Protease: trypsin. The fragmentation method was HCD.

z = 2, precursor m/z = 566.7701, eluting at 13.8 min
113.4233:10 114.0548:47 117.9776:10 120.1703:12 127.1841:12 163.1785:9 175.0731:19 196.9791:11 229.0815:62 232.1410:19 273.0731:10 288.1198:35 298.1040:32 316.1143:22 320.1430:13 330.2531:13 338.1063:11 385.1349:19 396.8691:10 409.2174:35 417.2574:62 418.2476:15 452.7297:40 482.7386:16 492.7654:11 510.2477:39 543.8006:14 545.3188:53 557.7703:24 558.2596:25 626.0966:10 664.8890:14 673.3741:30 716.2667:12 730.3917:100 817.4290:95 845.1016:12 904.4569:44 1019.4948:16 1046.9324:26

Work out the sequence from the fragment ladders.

Charge 2+ and m/z 566.7701 put the neutral mass of the precursor at 1131.526 Da.

y series, read from the C-terminus, beginning at water plus a proton (19.018):
y2 232.1410: +213.1232 = a gap that could be G + R, or N + V
y4 417.2574: +185.1164 = a gap that could be G + K
y5 545.3188: +128.0614 = Q
y6 673.3741: +128.0553 = Q
y7 730.3917: +57.0176 = G
y8 817.4290: +87.0373 = S
y9 904.4569: +87.0279 = S
y10 1019.4948: +115.0379 = D
MH+ exceeds the last y ion by 113.04, corresponding to A with the terminal +42.01

Reading from the N-terminal end, the b series starts at a proton (1.007):
b1 114.0548: +113.0475 = A with the terminal +42.01
b2 229.0815: +115.0267 = D
b3 316.1143: +87.0328 = S

These steps get as far as (+42.01)-ADSSGQQ[185.1164][213.1232], leaving the gaps open.

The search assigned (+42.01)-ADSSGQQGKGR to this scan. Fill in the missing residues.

The gap of 185.1164 is GK, calculated 185.116.
The gap of 213.1232 is GR, calculated 213.123.
The peptide's calculated mass is 1131.527 Da.

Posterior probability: 0.99
Peak identities:
232.1410  y2 +GR
417.2574  y4 +GK
545.3188  y5 +Q
673.3741  y6 +Q
730.3917  y7 +G
817.4290  y8 +S
409.2174  y8++
904.4569  y9 +S
452.7297  y9++
1019.4948  y10 +D
510.2477  y10++
114.0548  b1 +(+42.01)-A
229.0815  b2 +D
316.1143  b3 +S
298.1040  b3-H2O
385.1349  b4-H2O
288.1198  a3
557.7703  precursor-H2O++
558.2596  precursor-NH3++
175.0731  internal SS